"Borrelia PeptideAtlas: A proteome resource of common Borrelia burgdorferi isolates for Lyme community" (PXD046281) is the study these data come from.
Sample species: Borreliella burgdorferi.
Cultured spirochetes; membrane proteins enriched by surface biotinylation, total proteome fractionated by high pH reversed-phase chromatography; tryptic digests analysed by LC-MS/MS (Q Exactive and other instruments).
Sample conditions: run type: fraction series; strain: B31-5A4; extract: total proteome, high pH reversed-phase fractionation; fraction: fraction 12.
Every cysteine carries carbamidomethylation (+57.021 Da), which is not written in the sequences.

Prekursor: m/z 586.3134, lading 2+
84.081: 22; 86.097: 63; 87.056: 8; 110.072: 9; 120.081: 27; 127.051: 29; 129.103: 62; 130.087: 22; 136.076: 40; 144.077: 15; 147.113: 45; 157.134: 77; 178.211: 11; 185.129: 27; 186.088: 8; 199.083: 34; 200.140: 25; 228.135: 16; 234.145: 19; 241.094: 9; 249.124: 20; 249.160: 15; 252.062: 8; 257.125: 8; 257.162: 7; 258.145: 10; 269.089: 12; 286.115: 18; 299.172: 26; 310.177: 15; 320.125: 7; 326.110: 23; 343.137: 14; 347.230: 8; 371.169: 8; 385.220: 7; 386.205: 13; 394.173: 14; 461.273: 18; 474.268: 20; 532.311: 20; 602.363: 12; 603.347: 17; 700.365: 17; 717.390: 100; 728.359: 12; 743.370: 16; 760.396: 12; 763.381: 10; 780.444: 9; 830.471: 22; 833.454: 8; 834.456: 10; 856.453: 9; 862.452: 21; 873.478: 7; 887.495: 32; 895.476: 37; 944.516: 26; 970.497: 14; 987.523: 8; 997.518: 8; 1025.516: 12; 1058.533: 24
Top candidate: [Acetyl]-AINLDKAQQK isolated at M+1, moderate; else [Acetyl]-AIN[Deamidated]LDKAQQK, very weak
The extra dalton could be deamidation or an isotope peak.
Neutral mass: 1170.612 Da (M+1 peak)
Fragment annotation, taking the likeliest candidate: 84.081 [imm K-NH3], 86.097 [imm L/I], 87.056 [imm N], 129.103 [y1-H2O], 130.087 [y1-NH3], 147.113 [y1], 257.162 [y2-H2O], 258.145 [y2-NH3], 385.220 [y3-H2O], 386.205 [y3-NH3], 474.268 [y4], 602.363 [y5], 700.365 [y6-NH3], 717.390 [y6], 830.471 [y7], 944.516 [y8]